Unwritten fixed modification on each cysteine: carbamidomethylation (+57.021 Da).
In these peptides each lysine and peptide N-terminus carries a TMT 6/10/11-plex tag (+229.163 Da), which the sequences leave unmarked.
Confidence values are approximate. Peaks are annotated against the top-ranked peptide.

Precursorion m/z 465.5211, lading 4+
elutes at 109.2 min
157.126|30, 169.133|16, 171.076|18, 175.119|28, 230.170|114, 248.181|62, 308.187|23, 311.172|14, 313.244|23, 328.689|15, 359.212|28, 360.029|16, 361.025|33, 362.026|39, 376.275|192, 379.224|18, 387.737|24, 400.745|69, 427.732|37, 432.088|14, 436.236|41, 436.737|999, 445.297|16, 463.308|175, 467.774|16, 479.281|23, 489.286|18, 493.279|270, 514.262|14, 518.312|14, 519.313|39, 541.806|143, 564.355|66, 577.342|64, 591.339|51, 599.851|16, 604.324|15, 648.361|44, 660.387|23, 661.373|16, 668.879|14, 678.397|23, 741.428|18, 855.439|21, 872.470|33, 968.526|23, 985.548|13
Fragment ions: y1 376.275, y2 463.308, y3 564.355, y4 678.397, b1 359.212, b4^2 379.224, b5 872.470, b5^2 436.737, b6 985.548, b6^2 493.279, b7^2 541.806, b8^2 591.339, b9^2 648.361, y2-H2O 445.297, y4-H2O 660.387, y4-NH3 661.373, b5-NH3 855.439, b5-H2O^2 427.732, b6-NH3 968.526, int(PVN) 311.172, int(IRED) 514.262, whole tag 230.170
Interpretation: EIREDLPVNTSK [confident, 99%]
Formula: C75[13C]8H141N19[15N]2O26
Calculated monoisotopic mass: 1858.0566 Da
Share of listed intensity explained: 77%
Bonds covered: 9 of 11
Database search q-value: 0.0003
From protein: Protein LYRIC (MTDH, Q86UE4)
Protein positions: 468-479
Precursor neutral mass: 1858.055 Da
Order not fixed by the main ion series: I2-E4

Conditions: In terms of species, the sample is from Homo sapiens. The proteins were cleaved with trypsin. Instrument: Q Exactive; fragmentation: HCD.